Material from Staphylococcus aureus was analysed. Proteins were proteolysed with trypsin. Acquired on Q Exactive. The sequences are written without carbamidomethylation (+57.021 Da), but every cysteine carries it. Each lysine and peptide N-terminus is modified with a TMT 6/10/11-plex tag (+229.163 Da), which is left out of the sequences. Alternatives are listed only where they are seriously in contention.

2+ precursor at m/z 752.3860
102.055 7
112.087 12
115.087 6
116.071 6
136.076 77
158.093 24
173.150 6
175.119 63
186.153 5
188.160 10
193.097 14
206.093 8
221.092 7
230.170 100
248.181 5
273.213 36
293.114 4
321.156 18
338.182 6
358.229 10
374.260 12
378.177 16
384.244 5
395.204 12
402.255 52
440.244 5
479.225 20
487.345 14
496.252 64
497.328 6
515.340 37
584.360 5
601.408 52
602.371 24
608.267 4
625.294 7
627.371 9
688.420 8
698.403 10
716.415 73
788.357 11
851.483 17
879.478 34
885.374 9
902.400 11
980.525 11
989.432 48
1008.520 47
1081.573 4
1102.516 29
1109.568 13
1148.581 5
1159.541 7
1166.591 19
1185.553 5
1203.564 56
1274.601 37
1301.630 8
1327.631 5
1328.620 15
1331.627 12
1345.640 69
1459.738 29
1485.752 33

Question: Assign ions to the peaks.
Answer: y1 +R 175.119; y2 +Y 338.182; y3 +G 395.204; y4 +T 496.252; y5 +E 625.294; y6 +Y 788.357; y7 +N 902.400; y8 +S 989.432; y9 +I 1102.516; y10 +T 1203.564; b2 +AT 402.255; b3 +I 515.340; b4 +S 602.371; b5 +N 716.415; b6 +Y 879.478; b7 +E 1008.520; b8 +T 1109.568; b9 +G 1166.591; y1-NH3 158.093; y2-NH3 321.156; y3-NH3 378.177; y4-NH3 479.225; y5-NH3 608.267; y7-NH3 885.374; y10-H2O 1185.553; b2-H2O 384.244; b3-H2O 497.328; b4-H2O 584.360; b5-H2O 698.403; b9-H2O 1148.581; a1 273.213; a2 374.260; a3 487.345; a5 688.420; a6 851.483; a7 980.525; a8 1081.573; int GY-CO 193.097; int GY 221.092; int YE 293.114; imm(E) 102.055; imm(R-NH3) 112.087; imm(Y) 136.076; whole tag 230.170

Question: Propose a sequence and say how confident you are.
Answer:
1. ATISNYETGYR	99%

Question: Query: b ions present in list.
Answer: b2, b3, b4, b5, b6, b7, b8 and b9.

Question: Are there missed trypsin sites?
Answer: None.

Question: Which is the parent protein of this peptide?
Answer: Helix-turn-helix domain-containing protein (GJH15_04340, A0A6B5UE77), residues 37 to 47; number of other genes with the same peptide: 2.

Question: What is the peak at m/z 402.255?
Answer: Identity of m/z 402.255: b2 - the first 2 residues (AT), charge 1+.